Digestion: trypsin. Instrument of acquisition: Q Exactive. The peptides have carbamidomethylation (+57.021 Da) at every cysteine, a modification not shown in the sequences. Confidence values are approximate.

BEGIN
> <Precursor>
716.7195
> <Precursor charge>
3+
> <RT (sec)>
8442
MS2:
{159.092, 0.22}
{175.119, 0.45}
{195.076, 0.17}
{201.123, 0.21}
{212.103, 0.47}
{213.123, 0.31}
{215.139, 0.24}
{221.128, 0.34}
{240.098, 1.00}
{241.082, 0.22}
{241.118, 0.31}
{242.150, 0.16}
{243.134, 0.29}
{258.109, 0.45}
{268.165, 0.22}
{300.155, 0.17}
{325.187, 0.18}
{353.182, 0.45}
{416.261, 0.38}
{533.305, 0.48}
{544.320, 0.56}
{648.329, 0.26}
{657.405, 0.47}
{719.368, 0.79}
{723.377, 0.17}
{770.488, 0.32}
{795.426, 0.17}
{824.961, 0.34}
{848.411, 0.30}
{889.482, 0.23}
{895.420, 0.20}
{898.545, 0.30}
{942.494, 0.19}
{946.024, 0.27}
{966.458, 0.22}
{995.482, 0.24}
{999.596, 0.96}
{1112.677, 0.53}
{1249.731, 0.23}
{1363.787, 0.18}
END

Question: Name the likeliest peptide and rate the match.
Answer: {"EQLEGEVNHLTQLLQGALR": "firm, 99%"}

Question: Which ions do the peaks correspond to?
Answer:
y1+	175.12
internal LT	215.14
b2-H2O+	240.10
b2-NH3+	241.08
internal QL	242.15
internal LE	243.13
b2+	258.11
internal LEG	300.16
b3-H2O+	353.18
y4+	416.26
y5+	544.32
y6+	657.41
y7+	770.49
y15++	824.96
y16++	889.48
y8+	898.55
y17++	946.02
y9+	999.60
y10+	1112.68
y11+	1249.73
y12+	1363.79

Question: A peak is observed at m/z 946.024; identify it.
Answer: The peak at m/z 946.024 comes from y17++, that is, the last 17 residues (LEGEVNHLTQLLQGALR), charge 2+.

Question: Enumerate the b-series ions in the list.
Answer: b2.

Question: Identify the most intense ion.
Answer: Peak m/z 240.098 -> b2-H2O+: the first 2 residues (EQ), charge 1+ after loss of water.

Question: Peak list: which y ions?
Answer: y1, y4, y5, y6, y7, y8, y9, y10, y11, y12, y15, y16 and y17.